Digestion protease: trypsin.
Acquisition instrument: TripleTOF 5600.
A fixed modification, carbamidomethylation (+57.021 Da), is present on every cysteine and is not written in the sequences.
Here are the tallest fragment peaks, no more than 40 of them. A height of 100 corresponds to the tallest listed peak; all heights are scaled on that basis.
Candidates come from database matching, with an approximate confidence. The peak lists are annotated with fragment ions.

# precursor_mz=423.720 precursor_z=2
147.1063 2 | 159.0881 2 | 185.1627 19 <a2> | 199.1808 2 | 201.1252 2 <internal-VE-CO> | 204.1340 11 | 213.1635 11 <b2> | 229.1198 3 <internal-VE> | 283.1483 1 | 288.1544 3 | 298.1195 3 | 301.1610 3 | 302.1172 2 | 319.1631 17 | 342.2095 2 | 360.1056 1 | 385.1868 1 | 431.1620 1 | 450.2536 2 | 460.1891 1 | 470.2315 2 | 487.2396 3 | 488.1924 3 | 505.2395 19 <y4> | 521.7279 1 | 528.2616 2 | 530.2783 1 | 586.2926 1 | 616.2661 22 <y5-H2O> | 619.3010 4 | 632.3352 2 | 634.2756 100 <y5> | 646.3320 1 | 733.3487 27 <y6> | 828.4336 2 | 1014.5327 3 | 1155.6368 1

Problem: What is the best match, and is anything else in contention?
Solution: LVEENSR (prob. 0.90)

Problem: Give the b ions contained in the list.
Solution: b2.

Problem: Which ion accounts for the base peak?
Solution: Peak m/z 634.2756 -> y5: the last 5 residues (EENSR), charge 1+.

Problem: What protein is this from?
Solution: Peripheral-type benzodiazepine receptor-associated protein 1 (Tspoap1, Q7TNF8), residues 378 to 384.